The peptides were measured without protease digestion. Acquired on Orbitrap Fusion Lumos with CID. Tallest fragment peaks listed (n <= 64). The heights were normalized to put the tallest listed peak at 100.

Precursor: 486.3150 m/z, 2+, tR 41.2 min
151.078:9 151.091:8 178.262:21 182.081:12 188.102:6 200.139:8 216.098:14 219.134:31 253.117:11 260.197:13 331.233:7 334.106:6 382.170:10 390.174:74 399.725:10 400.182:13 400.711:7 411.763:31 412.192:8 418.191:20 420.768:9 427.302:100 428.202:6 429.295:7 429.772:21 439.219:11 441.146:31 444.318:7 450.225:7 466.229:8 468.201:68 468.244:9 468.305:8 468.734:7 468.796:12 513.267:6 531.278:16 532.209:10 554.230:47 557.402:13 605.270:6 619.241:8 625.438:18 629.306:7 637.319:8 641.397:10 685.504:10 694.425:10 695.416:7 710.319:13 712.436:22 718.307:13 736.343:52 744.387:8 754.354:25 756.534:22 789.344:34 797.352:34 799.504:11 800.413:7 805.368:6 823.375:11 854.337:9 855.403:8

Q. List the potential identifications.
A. NTAKILAKL
ID confidence: 99%

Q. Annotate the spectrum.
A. b8-H2O++ (411.763), b7+ (712.436), y7+ (756.534), b2+ (216.098), y5+ (557.402), y2+ (260.197), b6+ (641.397), b7-H2O+ (694.425), b8++ (420.768), y8++ (429.295), y3+ (331.233), y4+ (444.318), a2+ (188.102)

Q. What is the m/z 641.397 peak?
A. The ion observed at m/z 641.397 is b6+. It represents the first 6 residues (NTAKIL), charge 1+.